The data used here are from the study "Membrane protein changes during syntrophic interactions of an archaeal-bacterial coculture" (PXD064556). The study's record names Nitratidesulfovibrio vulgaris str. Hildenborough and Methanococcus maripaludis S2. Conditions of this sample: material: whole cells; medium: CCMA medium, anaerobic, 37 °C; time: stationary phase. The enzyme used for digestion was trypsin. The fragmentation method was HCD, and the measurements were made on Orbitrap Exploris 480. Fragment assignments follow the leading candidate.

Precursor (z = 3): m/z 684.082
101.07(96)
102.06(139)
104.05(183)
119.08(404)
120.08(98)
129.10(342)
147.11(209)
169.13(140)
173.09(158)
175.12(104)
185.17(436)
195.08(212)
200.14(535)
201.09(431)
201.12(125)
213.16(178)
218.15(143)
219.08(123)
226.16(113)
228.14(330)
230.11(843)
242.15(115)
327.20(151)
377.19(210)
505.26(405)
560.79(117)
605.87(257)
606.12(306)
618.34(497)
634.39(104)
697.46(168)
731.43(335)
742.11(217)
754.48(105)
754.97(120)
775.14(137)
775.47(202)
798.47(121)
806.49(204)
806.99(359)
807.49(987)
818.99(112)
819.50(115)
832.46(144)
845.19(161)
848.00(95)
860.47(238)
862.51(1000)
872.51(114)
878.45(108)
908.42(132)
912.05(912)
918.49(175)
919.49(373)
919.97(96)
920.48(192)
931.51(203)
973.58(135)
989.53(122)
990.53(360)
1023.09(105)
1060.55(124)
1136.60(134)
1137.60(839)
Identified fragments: 862.51 = y14 2+ | 912.05 = y15 2+ | 200.14 = a2 | 129.10 = y1-H2O | 228.14 = b2 | 147.11 = y1 | 327.20 = b3 | 102.06 = E immonium | 754.97 = y12 2+ 13C | 818.99 = y13 2+ | 754.48 = y12 2+ | 101.07 = Q immonium
Likeliest peptide: NLVSEQLIEILRPIREK, fairly confident, 90%
Modified residues: none; Calculated mass: 2049.1946 Da; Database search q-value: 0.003; Organism: Methanococcus maripaludis; Neutral mass: 2049.224 Da
Probably co-isolated: VIGYKEMGLEAELIQMAR (3+), giving 175.12 = y1 | 213.16 = b2 | 505.26 = y4 | 618.34 = y5 | 731.43 = y6 | 860.47 = y7 | 878.45 = b8 | 931.51 = y8 | 1060.55 = y9